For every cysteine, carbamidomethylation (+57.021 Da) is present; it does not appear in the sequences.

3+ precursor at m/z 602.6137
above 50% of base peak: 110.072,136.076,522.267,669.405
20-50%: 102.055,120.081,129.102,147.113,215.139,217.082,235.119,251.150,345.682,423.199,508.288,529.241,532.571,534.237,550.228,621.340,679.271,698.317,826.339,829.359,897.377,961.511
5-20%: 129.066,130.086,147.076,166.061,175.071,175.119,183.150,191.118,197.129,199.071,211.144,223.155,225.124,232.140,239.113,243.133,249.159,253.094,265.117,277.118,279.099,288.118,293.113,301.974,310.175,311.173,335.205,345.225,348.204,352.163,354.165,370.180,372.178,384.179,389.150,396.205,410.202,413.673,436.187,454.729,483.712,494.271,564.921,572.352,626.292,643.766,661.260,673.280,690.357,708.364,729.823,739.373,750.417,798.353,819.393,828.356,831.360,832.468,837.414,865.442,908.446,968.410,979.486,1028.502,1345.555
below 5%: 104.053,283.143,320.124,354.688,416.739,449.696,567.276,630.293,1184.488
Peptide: LPHLYDTHMMEQYK
Confidence: 0.90
Next best: nothing close
Modified residues: none | Formula: C81H120N20O23S2 | Theoretical neutral mass: 1804.8277 Da | Precursor mass error: -4.6 ppm | Share of listed intensity explained: 33% | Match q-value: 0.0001 | Observed mass: 1804.819 Da | Order taken from the database: Y5-D6, E11-Q12
Ions assigned:
102.06  immonium E
104.05  immonium M
110.07  immonium H
129.10  y1-H2O
130.09  y1-NH3
136.08  immonium Y
147.08  y2-NH3^2
147.11  y1
183.15  a2
211.14  b2
310.18  y2
348.20  b3
389.15  internal MEQ
483.71  y7^2
529.24  internal HLYD
532.57  y12^3
534.24  y8^2
564.92  y13^3
567.28  y4
626.29  internal PHLYD
673.28  y10^2
698.32  y5
729.82  y11^2
739.37  b6
798.35  y12^2
829.36  y6
1345.56  y10
Looks chimeric with: HDVAVVSEAAFENCEK, 3+, precursor 602.28. Ions: b2 253.09, b3 352.16, b4 423.20, y3 436.19, b5 522.27, y4 550.23, y5 679.27, b7 708.36, y6 826.34, b8 837.41, y7 897.38, b9 908.45, y8 968.41, b10 979.49, y10 1184.49

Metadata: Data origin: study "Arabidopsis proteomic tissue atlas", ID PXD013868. Sample origin: Arabidopsis thaliana. Digestion protease: trypsin. Fragment spectra were generated by HCD and measured on Q Exactive HF.